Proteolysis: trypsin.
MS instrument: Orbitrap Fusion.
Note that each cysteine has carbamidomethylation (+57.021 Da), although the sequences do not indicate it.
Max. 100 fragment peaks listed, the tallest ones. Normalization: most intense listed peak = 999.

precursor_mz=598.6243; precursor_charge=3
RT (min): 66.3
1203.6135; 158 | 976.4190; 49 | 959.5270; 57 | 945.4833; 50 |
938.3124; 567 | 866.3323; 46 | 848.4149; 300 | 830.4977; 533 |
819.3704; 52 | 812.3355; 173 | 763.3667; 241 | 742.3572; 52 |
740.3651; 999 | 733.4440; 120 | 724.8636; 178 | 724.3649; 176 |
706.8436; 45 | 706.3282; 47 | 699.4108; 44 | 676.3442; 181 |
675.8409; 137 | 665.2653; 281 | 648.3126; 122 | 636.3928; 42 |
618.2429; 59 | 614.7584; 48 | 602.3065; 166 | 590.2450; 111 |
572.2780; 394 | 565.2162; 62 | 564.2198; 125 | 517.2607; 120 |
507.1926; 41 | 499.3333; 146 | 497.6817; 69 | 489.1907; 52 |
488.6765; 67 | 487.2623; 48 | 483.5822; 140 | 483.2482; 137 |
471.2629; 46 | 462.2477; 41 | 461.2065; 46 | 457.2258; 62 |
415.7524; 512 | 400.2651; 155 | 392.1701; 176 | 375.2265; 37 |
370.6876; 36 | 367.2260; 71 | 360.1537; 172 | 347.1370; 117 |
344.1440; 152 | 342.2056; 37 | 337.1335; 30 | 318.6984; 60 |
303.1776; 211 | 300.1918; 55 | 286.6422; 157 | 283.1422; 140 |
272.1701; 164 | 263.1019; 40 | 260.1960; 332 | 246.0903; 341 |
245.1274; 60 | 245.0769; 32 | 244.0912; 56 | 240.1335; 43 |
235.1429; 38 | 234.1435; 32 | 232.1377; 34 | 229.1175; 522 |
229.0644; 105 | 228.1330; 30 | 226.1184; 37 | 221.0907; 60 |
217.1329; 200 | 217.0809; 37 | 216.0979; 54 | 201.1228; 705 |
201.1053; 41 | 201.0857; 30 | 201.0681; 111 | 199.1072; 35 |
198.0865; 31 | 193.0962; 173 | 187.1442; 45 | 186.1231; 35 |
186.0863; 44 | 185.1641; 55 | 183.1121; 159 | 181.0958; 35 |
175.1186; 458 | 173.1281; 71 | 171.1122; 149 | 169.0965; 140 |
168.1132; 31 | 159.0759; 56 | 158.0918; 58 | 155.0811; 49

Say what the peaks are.
158.0918 y1-NH3 | 175.1186 y1 | 229.0644 b2-NH3 | 246.0903 b2 | 272.1701 y2 | 318.6984 y5++ | 347.1370 b3 | 360.1537 int. PFD | 367.2260 y6++ | 400.2651 y3 | 415.7524 y7++ | 471.2629 y8-H2O++ | 483.2482 y12+++ | 483.5822 y12+++ M+1 | 499.3333 y4 | 602.3065 y10++ | 618.2429 int. PFDEE | 636.3928 y5 | 675.8409 y11++ | 676.3442 y11++ M+1 | 724.3649 y12++ | 724.8636 y12++ M+1 | 733.4440 y6 | 830.4977 y7 | 1203.6135 y10

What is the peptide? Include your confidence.
1) MNTPFDEEPPHVKPR	99%
Probably mixed in: GYYFTGDGCR, charge 2, m/z 598.24; its peaks: 221.0907 b2 | 392.1701 y3 | 507.1926 y4 | 564.2198 y5 | 665.2653 y6 | 812.3355 y7